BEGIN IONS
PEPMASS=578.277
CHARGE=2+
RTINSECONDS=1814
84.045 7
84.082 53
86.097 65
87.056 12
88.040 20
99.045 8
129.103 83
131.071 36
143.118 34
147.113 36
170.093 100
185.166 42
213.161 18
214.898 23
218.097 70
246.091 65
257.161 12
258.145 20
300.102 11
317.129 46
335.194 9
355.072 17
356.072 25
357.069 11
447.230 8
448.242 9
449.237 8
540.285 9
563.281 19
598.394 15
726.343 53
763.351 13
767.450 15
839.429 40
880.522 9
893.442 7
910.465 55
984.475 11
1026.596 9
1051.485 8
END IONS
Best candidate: NMALYNNSTK
Conf.: very high, 99%
Modified residues: none
Calculated mass: 1154.5390 Da
Matched intensity: 57%
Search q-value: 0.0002
Neutral mass: 1154.539 Da
Residues the ladder does not order: N1-M2, S8-T9
Fragment annotation:
147.11,y1+
335.19,y3+
449.24,y4+
563.28,y5+
726.34,y6+
839.43,y7+
910.47,y8+
246.09,b2+
317.13,b3+
129.10,y1-H2O+
893.44,y8-NH3+
300.10,b3-NH3+
87.06,a1+
218.10,a2+
84.08,imm(K-NH3)
86.10,imm(L/I)

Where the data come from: The biological source of the sample is Plasmodium falciparum 3D7. Sample details: strain: 3D7. Peptides were produced with trypsin as the protease. Setup: Q Exactive HF-X, HCD.